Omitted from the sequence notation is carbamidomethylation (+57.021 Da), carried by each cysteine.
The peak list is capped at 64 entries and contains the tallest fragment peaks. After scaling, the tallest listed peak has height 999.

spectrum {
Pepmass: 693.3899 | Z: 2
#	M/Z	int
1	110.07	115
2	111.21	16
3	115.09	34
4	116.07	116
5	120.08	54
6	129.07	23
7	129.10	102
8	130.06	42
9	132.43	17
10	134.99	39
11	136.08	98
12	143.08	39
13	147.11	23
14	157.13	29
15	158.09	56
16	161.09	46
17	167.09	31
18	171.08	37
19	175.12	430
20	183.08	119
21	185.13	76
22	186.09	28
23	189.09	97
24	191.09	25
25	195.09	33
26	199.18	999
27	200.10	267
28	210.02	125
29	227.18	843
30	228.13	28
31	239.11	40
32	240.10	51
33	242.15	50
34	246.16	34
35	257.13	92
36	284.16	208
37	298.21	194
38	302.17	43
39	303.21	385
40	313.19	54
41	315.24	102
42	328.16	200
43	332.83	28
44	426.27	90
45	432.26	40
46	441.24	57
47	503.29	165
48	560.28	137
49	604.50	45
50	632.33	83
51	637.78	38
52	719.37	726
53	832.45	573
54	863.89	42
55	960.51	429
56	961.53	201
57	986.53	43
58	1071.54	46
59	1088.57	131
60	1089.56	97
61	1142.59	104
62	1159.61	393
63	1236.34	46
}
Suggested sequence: LLAQQLSEAEKR
Certainty: very strong, 99%
Modified residues: none
Calculated mass: 1384.7674 Da
Precursor error: -1.6 ppm
Share of listed intensity explained: 73%
Bond coverage: 10 of 11
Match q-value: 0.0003
Observed mass: 1384.765 Da
Fragment annotation:
| m/z | ion |
|---|---|
| 199.18 | a2 |
| 227.18 | b2 |
| 719.37 | y6 |
| 832.45 | y7 |
| 175.12 | y1 |
| 960.51 | y8 |
| 1159.61 | y10 |
| 303.21 | y2 |
| 200.10 | internal AQ |
| 328.16 | internal AQQ |
| 298.21 | b3 |
| 503.29 | y4 |
| 1088.57 | y9 |
| 1142.59 | y10-NH3 |
| 257.13 | internal QQ |
| 426.27 | b4 |
| 632.33 | y5 |
| 185.13 | internal LA |
| 441.24 | internal LAQQ |
| 158.09 | y1-NH3 |
| 313.19 | internal LAQ |
| 242.15 | internal QL |
| 1071.54 | y9-NH3 |
| 432.26 | y3 |
| 157.13 | internal LA-CO |

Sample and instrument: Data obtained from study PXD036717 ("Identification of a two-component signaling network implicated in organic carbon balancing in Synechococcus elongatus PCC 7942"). Organism(s): Synechococcus elongatus PCC 7942 = FACHB-805. Recorded for this sample: strain: PCC 7942; material: cells; genotype: sucrose export strain (CscB-SPS); extract: streptavidin-enriched biotinylated proteins; comparison: RpaA-APEX2 bait versus parent strain without fusion. The digest was prepared with trypsin. Spectra were acquired on Q Exactive. Charge deconvolution was applied to those fragments whose charge was readable.